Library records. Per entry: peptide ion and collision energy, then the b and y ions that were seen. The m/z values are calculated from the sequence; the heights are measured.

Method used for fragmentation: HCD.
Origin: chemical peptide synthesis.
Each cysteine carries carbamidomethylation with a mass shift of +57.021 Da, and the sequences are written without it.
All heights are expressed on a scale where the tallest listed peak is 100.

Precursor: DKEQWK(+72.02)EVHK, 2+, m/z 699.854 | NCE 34
147.113 : 43% (y(1))
244.129 : 51% (b(2))
284.172 : 100% (y(2))
373.172 : 63% (b(3))
383.240 : 45% (y(3))
501.230 : 25% (b(4))
512.283 : 43% (y(4))
626.801 : 9% (b(9)^2)
642.341 : 25% (y(9)^2)
687.310 : 8% (b(5))
712.399 : 92% (y(5))
887.426 : 11% (b(6))
898.478 : 88% (y(6))
1016.468 : 14% (b(7))
1026.537 : 46% (y(7))
1115.537 : 36% (b(8))
1155.579 : 82% (y(8))
1252.596 : 14% (b(9))

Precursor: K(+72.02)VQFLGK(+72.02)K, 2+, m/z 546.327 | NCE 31
147.113 : 39% (y(1))
259.171 : 2% (y(4)^2)
300.192 : 69% (b(2))
347.229 : 12% (y(2))
373.216 : 39% (b(6)^2)
396.734 : 3% (y(6)^2)
404.250 : 62% (y(3))
428.250 : 24% (b(3))
473.274 : 2% (b(7)^2)
517.334 : 47% (y(4))
575.319 : 10% (b(4))
664.403 : 60% (y(5))
688.403 : 4% (b(5))
745.424 : 7% (b(6))
792.461 : 100% (y(6))
891.530 : 40% (y(7))
945.540 : 4% (b(7))

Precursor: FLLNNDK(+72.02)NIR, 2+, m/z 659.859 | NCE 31
175.119 : 56% (y(1))
261.160 : 100% (b(2))
288.203 : 18% (y(2))
374.244 : 8% (b(3))
402.246 : 24% (y(3))
416.220 : 10% (y(6)^2)
473.241 : 5% (y(7)^2)
529.783 : 6% (y(8)^2)
586.325 : 3% (y(9)^2)
602.362 : 38% (y(4))
717.389 : 14% (y(5))
831.432 : 37% (y(6))
945.475 : 78% (y(7))
1031.516 : 2% (b(8))
1058.559 : 49% (y(8))